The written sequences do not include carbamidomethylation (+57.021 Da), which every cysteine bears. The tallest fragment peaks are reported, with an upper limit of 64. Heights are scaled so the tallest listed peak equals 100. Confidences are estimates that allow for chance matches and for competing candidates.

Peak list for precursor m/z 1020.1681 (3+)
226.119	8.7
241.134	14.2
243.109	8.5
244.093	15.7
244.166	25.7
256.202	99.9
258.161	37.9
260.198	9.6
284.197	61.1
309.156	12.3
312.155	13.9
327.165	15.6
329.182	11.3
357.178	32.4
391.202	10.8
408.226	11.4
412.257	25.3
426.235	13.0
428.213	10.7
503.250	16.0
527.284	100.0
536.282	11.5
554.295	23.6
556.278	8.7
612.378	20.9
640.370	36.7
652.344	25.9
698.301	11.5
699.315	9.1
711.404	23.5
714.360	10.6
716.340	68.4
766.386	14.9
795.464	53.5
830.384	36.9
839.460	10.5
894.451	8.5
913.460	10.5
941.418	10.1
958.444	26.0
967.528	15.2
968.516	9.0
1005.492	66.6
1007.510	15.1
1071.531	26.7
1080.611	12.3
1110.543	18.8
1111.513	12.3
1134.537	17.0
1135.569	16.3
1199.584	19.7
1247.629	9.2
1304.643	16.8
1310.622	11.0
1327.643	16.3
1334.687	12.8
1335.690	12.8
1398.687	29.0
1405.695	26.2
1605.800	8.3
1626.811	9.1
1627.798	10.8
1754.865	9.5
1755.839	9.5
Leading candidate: WVPAGTVQPDTTEATVTGLEPGHTYQFR - 0.90
Modifications: none
Formula: C137H204N36O44
Calculated monoisotopic mass: 3057.4832 Da
Bonds covered: 8 of 27
Taxon: Bombyx mori
Order taken from the database: W1-Q8, P9-A14, T15-V16, P21-H23, T24-R28
What each peak is: y8 = 1005.492, a2 = 258.161, y12 = 1405.695, y20^2+ = 1110.543, y9 = 1134.537, y11 = 1304.643, y8^2+ = 503.250, y5 = 714.360, b17 = 1754.865, y10 = 1247.629, y16-H2O^2+ = 894.451, y14 = 1605.800

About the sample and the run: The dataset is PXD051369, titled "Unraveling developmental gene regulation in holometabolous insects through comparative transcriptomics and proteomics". The origin of the sample is Bombyx mori. The sample: material: whole animal; time: egg, freshly laid (white); stage: egg. Proteins were proteolysed with trypsin. Instrument: Orbitrap Exploris 480, HCD.